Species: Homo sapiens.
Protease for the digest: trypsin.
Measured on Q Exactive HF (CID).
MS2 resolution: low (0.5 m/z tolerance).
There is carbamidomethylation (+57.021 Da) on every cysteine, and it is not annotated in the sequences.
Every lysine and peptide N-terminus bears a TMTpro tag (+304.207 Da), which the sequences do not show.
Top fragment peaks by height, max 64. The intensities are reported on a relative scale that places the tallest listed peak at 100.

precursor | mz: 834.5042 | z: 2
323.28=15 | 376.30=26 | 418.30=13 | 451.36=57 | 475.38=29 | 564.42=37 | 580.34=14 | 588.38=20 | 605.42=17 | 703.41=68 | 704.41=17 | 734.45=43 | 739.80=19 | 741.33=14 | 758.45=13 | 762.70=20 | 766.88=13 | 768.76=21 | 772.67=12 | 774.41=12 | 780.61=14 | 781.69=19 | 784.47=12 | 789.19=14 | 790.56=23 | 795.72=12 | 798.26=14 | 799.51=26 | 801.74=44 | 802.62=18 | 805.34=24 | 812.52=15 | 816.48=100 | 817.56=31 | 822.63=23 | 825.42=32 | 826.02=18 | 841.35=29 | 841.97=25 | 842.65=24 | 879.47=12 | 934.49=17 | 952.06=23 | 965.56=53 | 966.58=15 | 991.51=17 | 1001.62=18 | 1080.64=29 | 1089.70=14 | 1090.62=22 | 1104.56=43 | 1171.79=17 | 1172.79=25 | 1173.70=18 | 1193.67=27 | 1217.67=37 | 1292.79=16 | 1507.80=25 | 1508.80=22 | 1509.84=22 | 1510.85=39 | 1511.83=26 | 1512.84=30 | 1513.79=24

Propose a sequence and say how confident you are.
AVIDCAGILK
Estimated confidence: secure, 99%
Alternatives: none

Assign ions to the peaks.
  376.30 b1
  451.36 y1
  475.38 b2
  564.42 y2
  588.38 b3
  703.41 b4
  704.41 b4 13C
  734.45 y4
  825.42 precursor-H2O++
  934.49 b6
  965.56 y6
  966.58 y6 13C
  991.51 b7
  1080.64 y7
  1104.56 b8
  1193.67 y8
  1217.67 b9
  1292.79 y9